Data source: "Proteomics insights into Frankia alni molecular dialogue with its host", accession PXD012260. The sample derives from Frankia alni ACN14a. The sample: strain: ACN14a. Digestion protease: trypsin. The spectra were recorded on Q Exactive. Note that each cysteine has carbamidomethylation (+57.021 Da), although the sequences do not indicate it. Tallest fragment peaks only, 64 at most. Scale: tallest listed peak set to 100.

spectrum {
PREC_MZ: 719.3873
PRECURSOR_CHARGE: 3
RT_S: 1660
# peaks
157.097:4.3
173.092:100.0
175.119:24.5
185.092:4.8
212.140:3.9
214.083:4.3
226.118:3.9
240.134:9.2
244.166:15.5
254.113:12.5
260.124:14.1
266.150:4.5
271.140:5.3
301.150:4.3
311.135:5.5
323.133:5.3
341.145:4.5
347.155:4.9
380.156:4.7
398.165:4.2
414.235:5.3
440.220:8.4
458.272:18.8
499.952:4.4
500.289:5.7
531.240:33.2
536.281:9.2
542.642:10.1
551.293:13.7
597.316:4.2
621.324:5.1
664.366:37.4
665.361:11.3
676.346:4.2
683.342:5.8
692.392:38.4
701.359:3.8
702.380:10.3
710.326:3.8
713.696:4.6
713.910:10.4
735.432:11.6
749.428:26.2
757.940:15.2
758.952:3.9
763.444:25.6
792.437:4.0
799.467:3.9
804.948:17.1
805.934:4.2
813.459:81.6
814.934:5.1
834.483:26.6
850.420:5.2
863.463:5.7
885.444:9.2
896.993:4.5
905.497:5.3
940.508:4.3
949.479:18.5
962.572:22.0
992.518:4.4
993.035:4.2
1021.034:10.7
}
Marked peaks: 173.092 y2, 260.124 y3, 347.155 y4, 531.240 y6, 301.150 b3, 414.235 b4, 551.293 b5, 763.444 b7, 834.483 b8, 962.572 b9, 713.910 b15++, 749.428 b16++, 813.459 b17++, 905.497 b19++, 1021.034 b22++, 804.948 b17-NH3++, 896.993 b19-NH3++, 940.508 b20-NH3++, 157.097 int. PS-CO, 185.092 int. PS, 226.118 int. QP, 240.134 int. PAA, 266.150 int. PPA, 271.140 int. AAQ
Candidate sequences:
1. KGDLHLVAKPPAAGAAQPSSSGP | firm, 99%
PTMs: none
Formula: C94H154N28O30
Theoretical neutral mass: 2155.1386 Da
Error: +0.7 ppm
Cleavages seen: 13 of 22
Protein match: SnoaL-like domain-containing protein (FRAAL1386, Q0RQX8)
Location: 114-136
Observed mass: 2155.140 Da
Residues the ladder does not order: K1-D3, L6-V7, P10-A15, P18-S19